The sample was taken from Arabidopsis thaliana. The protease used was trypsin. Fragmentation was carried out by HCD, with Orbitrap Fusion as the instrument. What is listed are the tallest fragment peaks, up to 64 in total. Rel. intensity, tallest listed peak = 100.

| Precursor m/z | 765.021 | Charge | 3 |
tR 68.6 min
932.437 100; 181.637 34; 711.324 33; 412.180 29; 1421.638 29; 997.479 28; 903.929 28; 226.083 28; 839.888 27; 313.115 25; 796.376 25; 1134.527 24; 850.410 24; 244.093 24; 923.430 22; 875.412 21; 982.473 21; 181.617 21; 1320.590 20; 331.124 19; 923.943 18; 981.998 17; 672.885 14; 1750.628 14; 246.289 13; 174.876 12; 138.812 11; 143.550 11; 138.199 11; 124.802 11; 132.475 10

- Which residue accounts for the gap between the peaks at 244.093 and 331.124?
  The gap amounts to 87.031; the matching residue is serine (S) at residue mass 87.032.

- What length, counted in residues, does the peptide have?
  22 amino acid residues.

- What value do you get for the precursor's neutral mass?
  From (m/z − 1.00728) × 3 we get 2292.041 Da.

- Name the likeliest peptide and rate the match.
  - ENSVGGASGLTGEHFNSTIMER (99%)

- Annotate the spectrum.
  226.08 = b2-H2O; 244.09 = b2; 313.12 = b3-H2O; 331.12 = b3; 412.18 = b4-H2O; 711.32 = y12++; 796.38 = y14++; 839.89 = y15++; 850.41 = y7; 875.41 = y16++; 903.93 = y17++; 923.43 = y18-H2O++; 932.44 = y18++; 997.48 = y8; 1134.53 = y9; 1320.59 = y11; 1421.64 = y12

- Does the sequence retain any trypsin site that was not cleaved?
  It has none.